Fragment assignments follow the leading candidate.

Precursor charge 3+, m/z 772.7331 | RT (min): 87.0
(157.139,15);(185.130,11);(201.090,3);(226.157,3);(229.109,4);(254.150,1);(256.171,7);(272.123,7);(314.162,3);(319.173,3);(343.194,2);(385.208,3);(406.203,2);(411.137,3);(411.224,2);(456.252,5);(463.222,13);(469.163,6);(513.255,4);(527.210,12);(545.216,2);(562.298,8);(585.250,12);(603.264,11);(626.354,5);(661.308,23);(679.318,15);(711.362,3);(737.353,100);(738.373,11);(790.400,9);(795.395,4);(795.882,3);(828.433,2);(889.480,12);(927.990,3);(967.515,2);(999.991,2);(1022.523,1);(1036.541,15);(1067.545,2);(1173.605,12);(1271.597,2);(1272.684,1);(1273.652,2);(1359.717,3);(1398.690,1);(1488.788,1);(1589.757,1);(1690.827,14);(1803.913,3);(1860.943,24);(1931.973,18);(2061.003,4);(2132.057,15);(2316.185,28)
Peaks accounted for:
319.17	y3
406.20	y4
463.22	y5
562.30	y6
790.40	y8
889.48	y9
1036.54	y10
1173.61	y11
1272.68	y12
1359.72	y13
795.40	y15 2+
1690.83	y16
1803.91	y17
1860.94	y18
1931.97	y19
2061.00	y20
2132.06	y21
711.36	y21 3+
185.13	b2
256.17	b3
385.21	b4
456.25	b5
626.35	b7
828.43	b9
1022.52	y20-NH3 2+
2316.19	precursor
272.12	internal AEA
Call: ALAEAGLTTESVHFVEVVGSGSR [secure, 99%]
PTMs: none
Precursor mass error: +0.7 ppm
Cleavages seen: 18 of 22
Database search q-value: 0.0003
Stretches of unproven order: A1-L2, E16-V17, G21-R23

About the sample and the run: Recorded for this sample: organism: Hordeum vulgare; material: seed embryo; extract: phosphopeptide enrichment (HAMMOC). Cleavage enzyme: trypsin. Measurements were performed with TripleTOF 5600 as the instrument.